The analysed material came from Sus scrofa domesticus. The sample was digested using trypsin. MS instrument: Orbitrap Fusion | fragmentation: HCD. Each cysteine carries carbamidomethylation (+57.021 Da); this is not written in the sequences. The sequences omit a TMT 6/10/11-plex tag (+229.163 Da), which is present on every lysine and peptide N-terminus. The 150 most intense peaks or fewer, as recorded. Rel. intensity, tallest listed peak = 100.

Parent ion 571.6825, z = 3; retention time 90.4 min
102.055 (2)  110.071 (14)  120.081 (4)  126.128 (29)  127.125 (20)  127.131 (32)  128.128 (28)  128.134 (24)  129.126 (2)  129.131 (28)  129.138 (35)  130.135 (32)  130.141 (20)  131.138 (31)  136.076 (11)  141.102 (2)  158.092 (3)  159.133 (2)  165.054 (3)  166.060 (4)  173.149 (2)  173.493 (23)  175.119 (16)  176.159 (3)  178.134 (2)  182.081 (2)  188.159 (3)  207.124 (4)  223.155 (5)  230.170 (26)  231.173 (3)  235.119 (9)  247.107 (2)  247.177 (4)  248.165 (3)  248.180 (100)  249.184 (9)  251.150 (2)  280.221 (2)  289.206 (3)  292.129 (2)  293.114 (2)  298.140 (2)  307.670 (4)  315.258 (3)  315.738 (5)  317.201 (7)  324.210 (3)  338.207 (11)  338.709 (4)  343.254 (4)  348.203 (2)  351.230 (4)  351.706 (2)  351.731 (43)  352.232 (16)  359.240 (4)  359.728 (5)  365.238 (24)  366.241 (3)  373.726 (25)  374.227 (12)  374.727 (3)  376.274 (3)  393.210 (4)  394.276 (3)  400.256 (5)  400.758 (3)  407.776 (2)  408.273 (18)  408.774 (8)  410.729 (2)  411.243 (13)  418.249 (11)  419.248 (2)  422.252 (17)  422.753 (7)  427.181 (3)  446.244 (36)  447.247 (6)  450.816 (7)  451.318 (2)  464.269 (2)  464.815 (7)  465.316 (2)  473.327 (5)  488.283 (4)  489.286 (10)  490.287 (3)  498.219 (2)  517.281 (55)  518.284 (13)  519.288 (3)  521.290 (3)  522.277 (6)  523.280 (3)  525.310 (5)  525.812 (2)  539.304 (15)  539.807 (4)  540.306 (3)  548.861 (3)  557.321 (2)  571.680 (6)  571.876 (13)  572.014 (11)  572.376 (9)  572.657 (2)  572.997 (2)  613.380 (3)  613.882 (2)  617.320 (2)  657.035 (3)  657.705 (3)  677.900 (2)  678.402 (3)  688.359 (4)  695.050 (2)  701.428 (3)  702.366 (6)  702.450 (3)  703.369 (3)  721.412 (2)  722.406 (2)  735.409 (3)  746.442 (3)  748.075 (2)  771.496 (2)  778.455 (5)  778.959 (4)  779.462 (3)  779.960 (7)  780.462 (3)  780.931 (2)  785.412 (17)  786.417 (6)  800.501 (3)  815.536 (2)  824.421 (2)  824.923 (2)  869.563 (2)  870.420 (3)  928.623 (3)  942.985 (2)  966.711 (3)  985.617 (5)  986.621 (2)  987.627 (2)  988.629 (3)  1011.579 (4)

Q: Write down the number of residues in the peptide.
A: 11 residues in total.

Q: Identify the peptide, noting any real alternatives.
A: KDLIPAEEALR [confident, 99%]

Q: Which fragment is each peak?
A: [(175.12, "y(1) +R"), (359.24, "y(3) +AL"), (488.28, "y(4) +E"), (617.32, "y(5) +E"), (688.36, "y(6) +A"), (785.41, "y(7) +P"), (393.21, "y(7)++"), (1011.58, "y(9) +LI"), (702.45, "b(2) +KD"), (351.73, "b(2)++"), (815.54, "b(3) +L"), (408.27, "b(3)++"), (928.62, "b(4) +I"), (464.82, "b(4)++"), (548.86, "b(6)++ +PA"), (613.38, "b(7)++ +E"), (677.90, "b(8)++ +E"), (158.09, "y(1)-NH3"), (571.68, "p+++"), (102.06, "imm E"), (230.17, "whole tag"), (126.13, "reporter"), (127.13, "reporter"), (127.13, "reporter"), (128.13, "reporter"), (128.13, "reporter"), (129.13, "reporter"), (129.13, "reporter"), (129.14, "reporter"), (130.14, "reporter"), (130.14, "reporter"), (131.14, "reporter"), (231.17, "whole tag isotope"), (352.23, "b(2)++ isotope"), (408.77, "b(3)++ isotope"), (465.32, "b(4)++ isotope"), (572.01, "p+++ isotope"), (613.88, "b(7)++ isotope"), (678.40, "b(8)++ isotope"), (786.42, "y(7) isotope")]

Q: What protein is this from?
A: Plectin (A0A8D0NHE9), residues 4547 to 4557; it is shared, with other genes numbering 28.

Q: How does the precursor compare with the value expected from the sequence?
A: Taking 571.6819 as the calculated m/z, the error equals +1.1 ppm.

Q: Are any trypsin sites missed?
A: The enzyme failed to cut after K1, giving a count of 1.

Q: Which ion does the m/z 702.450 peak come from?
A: That's b(2) at m/z 702.450, in other words the first 2 residues (KD), charge 1+.